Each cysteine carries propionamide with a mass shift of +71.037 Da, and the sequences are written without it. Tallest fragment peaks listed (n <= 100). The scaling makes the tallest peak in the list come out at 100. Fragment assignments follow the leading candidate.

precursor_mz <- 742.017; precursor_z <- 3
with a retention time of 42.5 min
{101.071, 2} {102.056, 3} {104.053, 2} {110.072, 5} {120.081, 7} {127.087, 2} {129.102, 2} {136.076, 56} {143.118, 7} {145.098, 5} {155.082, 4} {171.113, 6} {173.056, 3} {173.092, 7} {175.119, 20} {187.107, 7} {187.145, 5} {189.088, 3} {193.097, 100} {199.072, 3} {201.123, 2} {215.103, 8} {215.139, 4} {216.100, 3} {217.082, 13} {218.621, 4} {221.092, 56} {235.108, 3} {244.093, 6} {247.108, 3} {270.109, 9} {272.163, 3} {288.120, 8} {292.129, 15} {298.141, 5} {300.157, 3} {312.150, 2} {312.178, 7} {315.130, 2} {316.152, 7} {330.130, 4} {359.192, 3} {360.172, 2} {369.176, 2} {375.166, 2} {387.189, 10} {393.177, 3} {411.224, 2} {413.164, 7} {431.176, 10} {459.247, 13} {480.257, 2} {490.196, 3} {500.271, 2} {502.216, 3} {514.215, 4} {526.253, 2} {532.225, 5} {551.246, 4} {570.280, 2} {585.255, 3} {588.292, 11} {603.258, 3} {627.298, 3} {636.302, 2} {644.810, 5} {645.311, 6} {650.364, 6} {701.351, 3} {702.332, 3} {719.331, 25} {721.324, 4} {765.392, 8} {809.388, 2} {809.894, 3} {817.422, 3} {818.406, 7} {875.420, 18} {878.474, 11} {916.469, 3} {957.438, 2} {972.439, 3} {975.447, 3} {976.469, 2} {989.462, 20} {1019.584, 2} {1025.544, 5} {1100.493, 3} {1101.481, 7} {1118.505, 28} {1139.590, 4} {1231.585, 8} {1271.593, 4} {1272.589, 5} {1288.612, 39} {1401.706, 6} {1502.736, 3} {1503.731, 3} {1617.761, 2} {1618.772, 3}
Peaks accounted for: 175.12 (y1) | 312.18 (y2) | 459.25 (y3) | 588.29 (y4) | 719.33 (y5) | 360.17 (y5²⁺) | 818.41 (y6) | 875.42 (y7) | 989.46 (y8) | 1118.51 (y9) | 1231.59 (y10) | 1288.61 (y11) | 644.81 (y11²⁺) | 1401.71 (y12) | 701.35 (y12²⁺) | 1502.74 (y13) | 1617.76 (y14) | 809.39 (y14²⁺) | 221.09 (b2) | 292.13 (b3) | 393.18 (b4) | 570.28 (y4-H2O) | 972.44 (y8-NH3) | 1100.49 (y9-H2O) | 1101.48 (y9-NH3) | 551.25 (y9-NH3²⁺) | 1271.59 (y11-NH3) | 636.30 (y11-NH3²⁺) | 375.17 (b4-H2O) | 490.20 (b5-H2O) | 975.45 (b10-H2O) | 193.10 (a2) | 143.12 (internal-IG-CO) | 145.10 (internal-AT-CO) | 155.08 (internal-AT-H2O) | 171.11 (internal-IG) | 173.09 (internal-AT) | 187.11 (internal-DV-CO) | 187.15 (internal-TI-CO) | 189.09 (internal-TD-CO) | 199.07 (internal-TD-H2O) | 215.10 (internal-DV) | 215.14 (internal-TI) | 216.10 (internal-EN-CO) | 217.08 (internal-TD) | 235.11 (internal-YA) | 244.09 (internal-EN) | 270.11 (internal-ATD-H2O) | 272.16 (internal-TIG) | 288.12 (internal-ATD) | 298.14 (internal-TDV-H2O) | 300.16 (internal-GIE) | 316.15 (internal-TDV) | 330.13 (internal-DVD) | 387.19 (internal-ATDV) | 431.18 (internal-TDVD) | 102.06 (imm E) | 104.05 (imm M) | 110.07 (imm H) | 120.08 (imm F) | 136.08 (imm Y) | 645.31 (y11²⁺ 13C) | 809.89 (y14²⁺ 13C) | 1272.59 (y11-NH3 13C) | 1503.73 (y13 13C) | 1618.77 (y14 13C)
Peptide: GYATDVDTIGIENGVMEFHR [secure]
Elemental formula: C96H146N26O33S; Calculated mass: 2223.0266 Da; Matched intensity: 85%; Bond coverage: 17 of 19; Neutral mass: 2223.029 Da

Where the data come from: Digestion was done with trypsin. Instrument = Q Exactive.